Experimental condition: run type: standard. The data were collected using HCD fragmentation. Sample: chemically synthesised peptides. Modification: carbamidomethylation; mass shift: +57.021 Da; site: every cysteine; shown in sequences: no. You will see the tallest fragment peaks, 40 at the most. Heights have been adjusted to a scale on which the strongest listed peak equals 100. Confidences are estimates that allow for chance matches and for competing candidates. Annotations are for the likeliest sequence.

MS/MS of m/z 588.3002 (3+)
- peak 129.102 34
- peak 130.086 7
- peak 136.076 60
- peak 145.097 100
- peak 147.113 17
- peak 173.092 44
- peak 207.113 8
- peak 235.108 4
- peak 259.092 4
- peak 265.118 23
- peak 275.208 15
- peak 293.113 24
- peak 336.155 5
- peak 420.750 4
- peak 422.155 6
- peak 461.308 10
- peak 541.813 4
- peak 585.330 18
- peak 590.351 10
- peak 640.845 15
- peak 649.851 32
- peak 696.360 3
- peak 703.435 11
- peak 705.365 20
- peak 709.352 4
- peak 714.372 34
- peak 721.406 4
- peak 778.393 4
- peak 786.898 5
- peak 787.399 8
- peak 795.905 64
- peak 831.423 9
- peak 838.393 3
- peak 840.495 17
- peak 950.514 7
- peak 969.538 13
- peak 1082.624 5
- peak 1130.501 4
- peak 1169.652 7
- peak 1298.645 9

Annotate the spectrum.
147.11 [y1 +K]; 275.21 [y2 +K]; 461.31 [y4 +SV]; 590.35 [y5 +E]; 703.44 [y6 +L]; 840.50 [y7 +H]; 420.75 [y7^2]; 969.54 [y8 +E]; 1082.62 [y9 +L]; 541.81 [y9^2]; 1169.65 [y10 +S]; 585.33 [y10^2]; 649.85 [y11^2 +E]; 714.37 [y12^2 +E]; 795.91 [y13^2 +Y]; 831.42 [y14^2 +A]; 173.09 [b2 +TA]; 336.16 [b3 +Y]; 129.10 [y1-18]; 130.09 [y1-17]; 640.85 [y11-18^2]; 705.37 [y12-18^2]; 786.90 [y13-18^2]; 145.10 [a2]; 207.11 [AY-28 internal]; 235.11 [AY internal]; 259.09 [EE internal]; 265.12 [YE-28 internal]; 293.11 [YE internal]; 422.16 [YEE internal]; 136.08 [Imm-Y]; 787.40 [y13-18^2 13C]

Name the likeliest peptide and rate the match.
1. TAYEESLEHLESVKK (99%)